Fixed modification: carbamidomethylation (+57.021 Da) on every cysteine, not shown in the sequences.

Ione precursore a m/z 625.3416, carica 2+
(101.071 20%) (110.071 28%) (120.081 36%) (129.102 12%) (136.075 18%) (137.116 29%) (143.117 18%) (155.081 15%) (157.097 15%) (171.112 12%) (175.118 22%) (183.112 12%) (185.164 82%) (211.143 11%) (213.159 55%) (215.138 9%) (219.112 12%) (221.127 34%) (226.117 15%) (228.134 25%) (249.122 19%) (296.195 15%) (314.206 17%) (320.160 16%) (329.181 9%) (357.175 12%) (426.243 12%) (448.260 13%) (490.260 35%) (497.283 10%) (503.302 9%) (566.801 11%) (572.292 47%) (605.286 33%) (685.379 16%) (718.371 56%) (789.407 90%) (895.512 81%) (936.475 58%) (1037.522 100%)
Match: VLTFALDSVER
Confidence: 99%
Molecular formula: C56H92N14O18
Error: -2.2 ppm
Explained intensity: 61%
Protein's organism: Homo sapiens
Order not fixed by the main ion series: V1-L2, S8-E10
Peak identities:
1037.522	y9
789.407	y7
185.164	a2
936.475	y8
718.371	y6
213.159	b2
120.081	F immonium
490.260	y4
221.127	int. TF-CO
605.286	y5
175.118	y1
249.122	int. TF
314.206	b3
320.160	int. TFA
296.195	b3-H2O
219.112	int. FA
566.801	y10-H2O(2+)
215.138	int. LT

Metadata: The sample analysed here came from Homo sapiens. Recorded for this sample: extract: whole proteome; method: triplex SILAC (light/medium/heavy), basic reversed-phase fractionation, Q Exactive; silac mix: light lenalidomide 1 uM, medium lenalidomide 10 uM, heavy DMSO; fraction: 14. Ion dissociation was performed by HCD.